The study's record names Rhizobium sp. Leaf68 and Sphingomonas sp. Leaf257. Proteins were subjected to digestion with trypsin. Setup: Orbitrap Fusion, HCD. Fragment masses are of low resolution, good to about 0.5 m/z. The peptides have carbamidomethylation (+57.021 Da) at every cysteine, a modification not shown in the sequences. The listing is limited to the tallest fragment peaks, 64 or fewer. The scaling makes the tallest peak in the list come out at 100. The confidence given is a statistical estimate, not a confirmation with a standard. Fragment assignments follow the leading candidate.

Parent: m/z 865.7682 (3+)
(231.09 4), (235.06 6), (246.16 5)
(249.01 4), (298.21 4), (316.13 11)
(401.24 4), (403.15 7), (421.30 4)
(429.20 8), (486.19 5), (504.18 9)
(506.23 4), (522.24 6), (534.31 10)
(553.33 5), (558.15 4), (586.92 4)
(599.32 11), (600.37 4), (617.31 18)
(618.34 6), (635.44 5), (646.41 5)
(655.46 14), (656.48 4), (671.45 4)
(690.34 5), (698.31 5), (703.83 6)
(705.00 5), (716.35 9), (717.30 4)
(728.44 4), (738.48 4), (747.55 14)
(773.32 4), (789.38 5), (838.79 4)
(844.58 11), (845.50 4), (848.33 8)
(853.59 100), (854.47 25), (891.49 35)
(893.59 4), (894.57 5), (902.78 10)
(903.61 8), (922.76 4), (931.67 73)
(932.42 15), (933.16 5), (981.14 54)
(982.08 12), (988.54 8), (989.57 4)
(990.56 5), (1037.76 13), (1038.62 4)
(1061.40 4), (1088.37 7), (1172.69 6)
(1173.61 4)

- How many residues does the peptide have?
  Residue count: 25.

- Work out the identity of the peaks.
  {"y4": 534.31, "y8": 891.49, "y9": 988.54, "y11": 1172.69, "y12^2": 655.46, "y14^2": 747.55, "y16^2": 853.59, "y17^2": 902.78, "y18^2": 931.67, "y19^2": 981.14, "y20^2": 1037.76, "b5": 522.24, "b5-H2O": 504.18, "b6-H2O": 617.31, "b7-H2O": 716.35, "b8-H2O": 773.32, "a3": 246.16, "b6-H2O iso1": 618.34, "b7-H2O iso1": 717.30, "y9 iso1": 989.57, "y11 iso1": 1173.61}

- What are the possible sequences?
  DGTM[+15.9949]TLVGVPDSPHPSPSVGNLVFR, 0.99